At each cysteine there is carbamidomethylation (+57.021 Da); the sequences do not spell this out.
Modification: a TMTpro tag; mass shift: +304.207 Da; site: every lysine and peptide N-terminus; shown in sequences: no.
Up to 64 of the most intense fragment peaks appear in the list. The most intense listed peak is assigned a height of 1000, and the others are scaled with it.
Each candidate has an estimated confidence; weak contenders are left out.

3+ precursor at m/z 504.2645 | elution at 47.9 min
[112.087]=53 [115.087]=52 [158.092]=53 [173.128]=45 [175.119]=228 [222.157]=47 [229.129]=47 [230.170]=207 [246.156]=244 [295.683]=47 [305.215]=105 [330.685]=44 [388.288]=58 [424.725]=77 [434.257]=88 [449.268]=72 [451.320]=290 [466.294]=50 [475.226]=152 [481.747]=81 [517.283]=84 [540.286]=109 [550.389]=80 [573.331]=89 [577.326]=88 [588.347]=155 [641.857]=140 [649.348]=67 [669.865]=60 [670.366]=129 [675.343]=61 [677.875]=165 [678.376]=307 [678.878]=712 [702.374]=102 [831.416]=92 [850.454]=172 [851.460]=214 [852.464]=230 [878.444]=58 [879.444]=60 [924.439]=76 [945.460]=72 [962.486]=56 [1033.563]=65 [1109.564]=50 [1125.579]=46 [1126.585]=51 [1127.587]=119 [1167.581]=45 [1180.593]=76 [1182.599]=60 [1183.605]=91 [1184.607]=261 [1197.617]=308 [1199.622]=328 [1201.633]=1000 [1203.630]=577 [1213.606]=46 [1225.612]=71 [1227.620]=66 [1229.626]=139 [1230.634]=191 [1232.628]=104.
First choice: GSQTGTSIGGDAR - 0.90
Modifications: only the fixed ones
Molecular formula: C54[13C]7H104N18[15N]2O24
Mass error: +0.6 ppm
Backbone bonds with an ion: 7 of 12
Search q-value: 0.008
From protein: Synemin (SYNM, O15061)
Protein positions: 383-395
Order taken from the database: G1-S2, G5-T6, S7-I8, G9-D11
Annotation: 175.119 (y(1) +R), 246.156 (y(2) +A), 475.226 (y(5) +GGD), 675.343 (y(7) +SI), 449.268 (b(2) +GS), 577.326 (b(3) +Q), 678.376 (b(4) +T), 158.092 (y(1)-NH3), 229.129 (y(2)-NH3), 112.087 (immonium R-NH3), 305.215 (cleaved tag)

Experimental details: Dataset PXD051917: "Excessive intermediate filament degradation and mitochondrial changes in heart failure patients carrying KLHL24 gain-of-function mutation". The biological material was derived from Homo sapiens. The proteins had been digested by trypsin. The peptide ions were fragmented by HCD; the mass spectrometer was Orbitrap Exploris 480.